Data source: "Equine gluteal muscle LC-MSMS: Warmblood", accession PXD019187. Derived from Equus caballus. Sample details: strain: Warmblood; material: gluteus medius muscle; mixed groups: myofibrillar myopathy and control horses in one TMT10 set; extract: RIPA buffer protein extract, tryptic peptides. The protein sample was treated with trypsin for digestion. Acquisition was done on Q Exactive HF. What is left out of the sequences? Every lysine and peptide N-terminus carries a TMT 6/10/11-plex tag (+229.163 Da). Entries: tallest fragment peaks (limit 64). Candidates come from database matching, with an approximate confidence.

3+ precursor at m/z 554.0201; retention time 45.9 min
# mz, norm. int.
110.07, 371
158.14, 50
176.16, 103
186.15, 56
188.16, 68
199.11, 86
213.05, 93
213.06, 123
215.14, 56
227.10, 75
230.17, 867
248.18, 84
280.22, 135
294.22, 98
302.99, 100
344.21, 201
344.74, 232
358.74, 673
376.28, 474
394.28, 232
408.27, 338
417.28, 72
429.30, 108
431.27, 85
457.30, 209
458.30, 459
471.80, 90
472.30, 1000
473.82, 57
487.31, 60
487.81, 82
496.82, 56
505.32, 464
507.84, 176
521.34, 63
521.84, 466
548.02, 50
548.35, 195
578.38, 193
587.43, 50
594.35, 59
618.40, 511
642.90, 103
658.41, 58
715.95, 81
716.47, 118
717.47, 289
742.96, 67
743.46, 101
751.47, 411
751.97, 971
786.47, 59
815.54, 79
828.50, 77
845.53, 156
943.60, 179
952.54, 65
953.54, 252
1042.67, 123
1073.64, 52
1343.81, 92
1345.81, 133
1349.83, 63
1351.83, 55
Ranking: {"KEVQVIEK": "99%"}
Mods: only the fixed ones; Monoisotopic mass: 1659.0539 Da; Error: -9.3 ppm; Bond coverage: 7 of 7; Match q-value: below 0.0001; From protein: Titin (TTN, A0A5F5PKC5); Taxon: Equus caballus; Order not shown by the fragments: none
Fragment assignments: tag ion at 230.17; b(1)++ at 294.22; b(2)++ at 358.74; y(1) at 376.28; b(3)++ at 408.27; b(4)++ at 472.30; y(2)-H2O at 487.31; y(2) at 505.32; b(5)++ at 521.84; parent-H2O+++ at 548.02; parent-NH3+++ at 548.35; b(6)++ at 578.38; b(1) at 587.43; y(3) at 618.40; b(7)++ at 642.90; b(2) at 716.47; y(4) at 717.47; b(3) at 815.54; y(5)-NH3 at 828.50; y(5) at 845.53; b(4) at 943.60; b(5) at 1042.67; y(7) at 1073.64